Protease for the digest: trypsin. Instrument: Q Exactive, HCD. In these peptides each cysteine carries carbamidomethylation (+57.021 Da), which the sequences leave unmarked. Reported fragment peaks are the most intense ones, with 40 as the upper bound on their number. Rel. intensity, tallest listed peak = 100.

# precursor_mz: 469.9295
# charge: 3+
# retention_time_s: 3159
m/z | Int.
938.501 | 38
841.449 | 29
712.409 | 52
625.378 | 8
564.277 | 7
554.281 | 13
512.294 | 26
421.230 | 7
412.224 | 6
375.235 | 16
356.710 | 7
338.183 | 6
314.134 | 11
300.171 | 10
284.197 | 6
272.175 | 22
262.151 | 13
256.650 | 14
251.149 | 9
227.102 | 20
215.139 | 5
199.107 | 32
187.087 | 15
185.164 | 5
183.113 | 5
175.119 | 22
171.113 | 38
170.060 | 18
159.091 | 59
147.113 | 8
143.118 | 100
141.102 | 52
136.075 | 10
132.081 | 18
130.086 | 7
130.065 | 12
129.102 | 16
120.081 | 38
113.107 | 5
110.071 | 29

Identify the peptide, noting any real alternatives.
AVLWPESLHISR
Confidence: firm
Could also be: none close

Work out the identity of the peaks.
y1 +R at 175.119, y2 +S at 262.151, y3 +I at 375.235, y4 +H at 512.294, y4(2+) at 256.650, y5 +L at 625.378, y6 +S at 712.409, y6(2+) at 356.710, y7 +E at 841.449, y7(2+) at 421.230, y8 +P at 938.501, b2 +AV at 171.113, b3 +L at 284.197, y7-H2O(2+) at 412.224, y9-NH3(2+) at 554.281, a2 at 143.118, int(PE-CO) at 199.107, int(PE) at 227.102, int(LH) at 251.149, int(LW-CO) at 272.175, int(LW) at 300.171, int(PES) at 314.134, int(SLH) at 338.183, int(PESLH) at 564.277, immonium H at 110.071, immonium W at 159.091

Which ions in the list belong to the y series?
y1, y2, y3, y4, y5, y6, y7 and y8.